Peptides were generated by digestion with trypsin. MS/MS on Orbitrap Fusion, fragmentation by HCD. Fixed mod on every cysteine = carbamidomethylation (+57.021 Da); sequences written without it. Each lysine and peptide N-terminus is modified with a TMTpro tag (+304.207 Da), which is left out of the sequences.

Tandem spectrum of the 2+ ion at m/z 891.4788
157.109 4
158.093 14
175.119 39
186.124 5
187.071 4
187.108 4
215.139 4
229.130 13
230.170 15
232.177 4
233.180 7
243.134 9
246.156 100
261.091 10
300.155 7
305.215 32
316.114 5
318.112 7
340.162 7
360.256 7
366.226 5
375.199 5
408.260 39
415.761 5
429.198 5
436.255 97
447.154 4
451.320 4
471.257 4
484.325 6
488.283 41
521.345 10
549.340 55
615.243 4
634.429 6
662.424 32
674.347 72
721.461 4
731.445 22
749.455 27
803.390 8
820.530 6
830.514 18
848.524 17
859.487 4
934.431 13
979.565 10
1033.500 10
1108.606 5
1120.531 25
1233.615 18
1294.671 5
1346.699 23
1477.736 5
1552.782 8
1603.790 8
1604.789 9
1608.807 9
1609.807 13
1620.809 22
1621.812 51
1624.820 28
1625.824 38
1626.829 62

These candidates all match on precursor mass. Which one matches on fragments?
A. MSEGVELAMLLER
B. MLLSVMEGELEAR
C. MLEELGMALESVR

Which one? B, MLLSVMEGELEAR. Match counts for b and y ions: 3 for A, 19 for B and 5 for C.

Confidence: very high, 99%
Peak labels: y1 +R at 175.119, y2 +A at 246.156, y3 +E at 375.199, y4 +L at 488.283, y6 +GE at 674.347, y7 +E at 803.390, y8 +M at 934.431, y9 +V at 1033.500, y10 +S at 1120.531, y11 +L at 1233.615, y12 +L at 1346.699, b1 +M at 436.255, b2 +L at 549.340, b3 +L at 662.424, b4 +S at 749.455, b5 +V at 848.524, b6 +M at 979.565, b7 +E at 1108.606, b9 +GE at 1294.671, y1-H2O at 157.109, y1-NH3 at 158.093, y2-NH3 at 229.130, y4-NH3 at 471.257, b4-H2O at 731.445, b5-H2O at 830.514, a1 at 408.260, a2 at 521.345, a3 at 634.429, a4 at 721.461, a5 at 820.530, int(EG) at 187.071, int(SV) at 187.108, int(EL-CO) at 215.139, int(EL) at 243.134, int(ME) at 261.091, int(GEL) at 300.155, int(EGE) at 316.114, int(MEG) at 318.112, int(EGEL) at 429.198, int(MEGE) at 447.154, intact tag at 305.215